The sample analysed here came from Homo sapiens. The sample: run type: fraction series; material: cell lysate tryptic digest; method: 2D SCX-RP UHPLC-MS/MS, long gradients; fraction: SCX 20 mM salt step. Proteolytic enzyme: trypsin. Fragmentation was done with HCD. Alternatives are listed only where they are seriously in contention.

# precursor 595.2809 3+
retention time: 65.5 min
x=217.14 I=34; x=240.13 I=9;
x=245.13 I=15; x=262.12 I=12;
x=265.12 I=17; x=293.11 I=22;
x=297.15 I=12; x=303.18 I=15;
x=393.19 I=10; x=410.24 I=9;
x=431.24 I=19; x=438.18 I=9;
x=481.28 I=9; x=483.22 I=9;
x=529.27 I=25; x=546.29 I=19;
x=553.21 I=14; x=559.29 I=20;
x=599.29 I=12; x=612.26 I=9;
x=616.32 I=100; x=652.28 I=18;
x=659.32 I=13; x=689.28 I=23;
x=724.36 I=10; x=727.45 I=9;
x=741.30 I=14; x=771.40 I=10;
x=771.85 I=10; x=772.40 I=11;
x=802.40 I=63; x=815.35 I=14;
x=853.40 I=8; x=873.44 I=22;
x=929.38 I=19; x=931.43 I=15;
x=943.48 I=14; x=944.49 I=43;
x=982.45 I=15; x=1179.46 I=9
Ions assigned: y2 303.18; y3 431.24; y4 559.29; y5 616.32; y6 802.40; y7 931.43; y11 2+ 652.28; y14 2+ 771.85; b5 410.24; b6 481.28; b9 724.36; b10 853.40; b11 982.45; y5-NH3 599.29; y6-NH3 2+ 393.19; int. APA 240.13; int. GAPA 297.15; int. PAAGGE 483.22
Hits:
  LGAPAAGGEEEWGQQQR | 0.99
Elemental formula: C75H114N24O27 | Theoretical neutral mass: 1782.8285 Da | Precursor mass error: -4.3 ppm | Bonds covered: 10 of 16 | Protein: Protein HEXIM1 (HEXIM1, O94992) | Residues: 130-146 | Protein's organism: Homo sapiens | Precursor neutral mass: 1782.821 Da | Order not fixed by the main ion series: L1-A3, P4-A5, G7-E9, Q16-R17